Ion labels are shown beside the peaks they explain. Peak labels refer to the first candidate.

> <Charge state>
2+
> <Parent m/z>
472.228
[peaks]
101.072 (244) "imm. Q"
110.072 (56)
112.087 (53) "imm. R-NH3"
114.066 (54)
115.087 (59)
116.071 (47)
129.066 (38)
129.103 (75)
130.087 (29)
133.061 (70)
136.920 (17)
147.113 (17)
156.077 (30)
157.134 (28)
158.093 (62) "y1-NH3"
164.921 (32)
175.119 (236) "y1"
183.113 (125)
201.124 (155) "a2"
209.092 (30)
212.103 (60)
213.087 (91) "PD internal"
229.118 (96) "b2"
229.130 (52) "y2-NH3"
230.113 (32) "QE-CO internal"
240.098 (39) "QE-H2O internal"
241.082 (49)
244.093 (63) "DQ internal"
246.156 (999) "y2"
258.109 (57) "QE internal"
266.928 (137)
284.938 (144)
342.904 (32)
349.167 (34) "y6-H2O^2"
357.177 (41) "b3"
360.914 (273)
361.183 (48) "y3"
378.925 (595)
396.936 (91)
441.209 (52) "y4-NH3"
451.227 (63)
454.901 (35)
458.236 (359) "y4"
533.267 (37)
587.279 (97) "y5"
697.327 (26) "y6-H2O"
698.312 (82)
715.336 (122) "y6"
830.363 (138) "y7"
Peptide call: LDQEPDAR
Confidence: high, 99%
Modifications: none
Monoisotopic mass: 942.4407 Da
Share of listed intensity explained: 57%
Cleavages seen: 7 of 7
Neutral mass: 942.441 Da
Order not fixed by the main ion series: none

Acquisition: The sample is from Rattus norvegicus. Scent marks, urine or clitoral gland extracts diluted in 25 mM ammonium bicarbonate, in-solution trypsin digestion; nanoLC C18 (50 cm) 3-40% acetonitrile gradient, Q Exactive or Q Exactive HF, DDA top-10 HCD, label-free quantification. The sample: method: nanoLC-MS/MS, data-dependent acquisition, label-free. Enzyme: trypsin.